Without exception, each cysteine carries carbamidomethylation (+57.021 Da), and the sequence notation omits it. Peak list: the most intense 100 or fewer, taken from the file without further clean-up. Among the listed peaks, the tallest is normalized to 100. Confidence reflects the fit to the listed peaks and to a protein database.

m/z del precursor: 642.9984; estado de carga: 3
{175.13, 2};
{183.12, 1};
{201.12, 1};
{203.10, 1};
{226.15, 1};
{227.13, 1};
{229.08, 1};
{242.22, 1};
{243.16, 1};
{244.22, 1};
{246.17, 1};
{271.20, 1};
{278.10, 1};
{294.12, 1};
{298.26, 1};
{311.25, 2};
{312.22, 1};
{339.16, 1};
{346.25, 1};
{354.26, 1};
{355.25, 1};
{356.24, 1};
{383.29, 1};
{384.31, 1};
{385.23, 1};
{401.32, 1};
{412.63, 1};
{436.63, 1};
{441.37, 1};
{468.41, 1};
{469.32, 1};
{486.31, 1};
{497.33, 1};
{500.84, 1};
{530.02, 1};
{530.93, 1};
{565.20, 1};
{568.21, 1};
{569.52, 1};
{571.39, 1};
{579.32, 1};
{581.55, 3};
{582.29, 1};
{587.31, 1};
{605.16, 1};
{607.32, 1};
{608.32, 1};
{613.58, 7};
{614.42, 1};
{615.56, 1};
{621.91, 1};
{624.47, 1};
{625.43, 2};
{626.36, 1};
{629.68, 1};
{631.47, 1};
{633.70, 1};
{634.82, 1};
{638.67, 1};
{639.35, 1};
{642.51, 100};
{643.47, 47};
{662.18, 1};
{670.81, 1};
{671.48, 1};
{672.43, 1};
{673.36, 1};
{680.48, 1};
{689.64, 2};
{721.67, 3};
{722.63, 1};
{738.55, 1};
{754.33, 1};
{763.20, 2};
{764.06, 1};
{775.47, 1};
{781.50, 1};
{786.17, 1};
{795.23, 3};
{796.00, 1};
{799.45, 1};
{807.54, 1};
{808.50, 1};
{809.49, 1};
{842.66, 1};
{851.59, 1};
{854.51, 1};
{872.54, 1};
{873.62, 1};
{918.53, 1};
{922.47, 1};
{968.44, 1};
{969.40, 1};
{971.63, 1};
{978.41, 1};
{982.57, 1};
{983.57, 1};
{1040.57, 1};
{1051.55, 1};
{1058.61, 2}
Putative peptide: [Gln->pyro-Glu]-QNIFTDPQKPM[Oxidation]RVEPK
Assignment confidence: near certain, 99%
PTMs: cyclisation to pyroglutamate on the N-terminus and oxidation on M11 | Chemical formula: C85H135N23O26S | Calculated monoisotopic mass: 1925.9669 Da | Matched intensity: 12% | Cleavages seen: 10 of 15 | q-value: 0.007 | Neutral mass: 1925.973 Da
Interpreted peaks: 226.15 b2+; 244.22 y2+; 311.25 a3+; 339.16 b3+; 355.25 y3-H2O+; 356.24 y3-H2O+ M+1; 486.31 b4+; 500.84 y8++; 587.31 b5+; 613.58 y10++; 670.81 y11++; 721.67 y12++; 775.47 y6+; 795.23 y13++; 799.45 b7+; 851.59 y14++; 854.51 y7-H2O+; 872.54 y7+; 873.62 y7+ M+1

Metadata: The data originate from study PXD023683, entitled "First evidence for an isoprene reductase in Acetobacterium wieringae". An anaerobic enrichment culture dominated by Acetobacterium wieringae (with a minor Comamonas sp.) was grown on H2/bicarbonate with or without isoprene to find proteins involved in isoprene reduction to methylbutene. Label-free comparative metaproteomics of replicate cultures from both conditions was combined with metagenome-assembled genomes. Experimental condition: organism: enrichment culture (Acetobacterium wieringae and Comamonas sp.); material: cells; medium: H2/bicarbonate minimal medium; treatment: isoprene; time: 10 days. Protease for the digest: trypsin. Spectra were recorded on Orbitrap Fusion Lumos using HCD fragmentation. Fragment m/z values are accurate only to about 0.5.